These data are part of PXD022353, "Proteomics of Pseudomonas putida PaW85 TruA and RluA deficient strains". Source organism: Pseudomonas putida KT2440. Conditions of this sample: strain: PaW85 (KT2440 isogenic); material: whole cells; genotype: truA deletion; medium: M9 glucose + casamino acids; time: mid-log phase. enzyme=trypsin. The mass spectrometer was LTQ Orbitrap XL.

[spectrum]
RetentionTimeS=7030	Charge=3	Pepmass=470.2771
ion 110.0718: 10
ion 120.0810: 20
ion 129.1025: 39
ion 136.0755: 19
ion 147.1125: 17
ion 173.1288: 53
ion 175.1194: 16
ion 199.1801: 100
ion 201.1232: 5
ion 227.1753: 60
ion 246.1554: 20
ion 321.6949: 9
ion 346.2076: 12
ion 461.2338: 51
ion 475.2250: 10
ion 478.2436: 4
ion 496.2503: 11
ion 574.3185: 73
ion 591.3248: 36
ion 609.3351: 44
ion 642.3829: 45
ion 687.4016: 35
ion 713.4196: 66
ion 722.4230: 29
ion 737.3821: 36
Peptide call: LSHASLIIIDAQK - secure
Modified residues: none | Chemical formula: C63H109N17O19 | Matched intensity: 71% | Cleavages seen: 8 of 12 | Protein: Hydrolase, isochorismatase family (PP_1826, Q88LV1) | Taxon: Pseudomonas putida
Fragment ions: 147.1125 y1, 346.2076 y3, 461.2338 y4, 574.3185 y5, 687.4016 y6, 201.1232 b2, 496.2503 b5, 609.3351 b6, 722.4230 b7, 129.1025 y1-H2O, 478.2436 b5-H2O, 591.3248 b6-H2O, 173.1288 a2, 199.1801 int. LI-CO, 227.1753 int. LI, 110.0718 immonium H